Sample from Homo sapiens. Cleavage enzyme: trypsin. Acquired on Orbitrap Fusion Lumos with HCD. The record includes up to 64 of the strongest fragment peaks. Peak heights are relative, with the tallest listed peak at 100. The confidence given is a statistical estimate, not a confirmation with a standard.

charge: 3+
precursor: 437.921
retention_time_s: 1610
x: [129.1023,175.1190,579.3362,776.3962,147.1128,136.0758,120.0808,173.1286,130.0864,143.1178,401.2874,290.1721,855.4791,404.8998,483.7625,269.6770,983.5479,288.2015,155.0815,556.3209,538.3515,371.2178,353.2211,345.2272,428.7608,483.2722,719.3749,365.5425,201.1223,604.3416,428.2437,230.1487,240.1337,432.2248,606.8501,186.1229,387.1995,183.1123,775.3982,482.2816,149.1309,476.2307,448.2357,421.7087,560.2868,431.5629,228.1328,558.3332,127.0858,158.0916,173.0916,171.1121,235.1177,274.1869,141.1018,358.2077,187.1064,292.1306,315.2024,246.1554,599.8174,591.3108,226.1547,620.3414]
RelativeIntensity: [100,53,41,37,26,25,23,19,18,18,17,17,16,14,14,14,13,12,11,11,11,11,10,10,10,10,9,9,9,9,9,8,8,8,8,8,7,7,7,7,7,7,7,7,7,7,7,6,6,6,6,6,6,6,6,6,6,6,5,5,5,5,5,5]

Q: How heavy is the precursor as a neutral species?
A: From (m/z − 1.00728) × 3 we get 1310.741 Da.

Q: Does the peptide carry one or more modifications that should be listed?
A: The answer is no.

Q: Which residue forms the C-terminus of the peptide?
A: R (arginine).

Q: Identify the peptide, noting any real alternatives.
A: VTKQYLPHVAR (99%)

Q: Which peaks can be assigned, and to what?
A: 136.0758 is imm. Y, 158.0916 is y1-NH3, 173.1286 is a2, 175.1190 is y1, 183.1123 is b2-H2O, 201.1223 is b2, 246.1554 is y2, 290.1721 is y5^2+, 345.2272 is y3, 358.2077 is b6-H2O^2+, 371.2178 is y9^3+, 404.8998 is y10^3+, 428.2437 is y7^2+, 482.2816 is y4, 483.7625 is y8-NH3^2+, 556.3209 is y9^2+, 579.3362 is y5, 606.8501 is y10^2+, 620.3414 is b5, 855.4791 is y7, 983.5479 is y8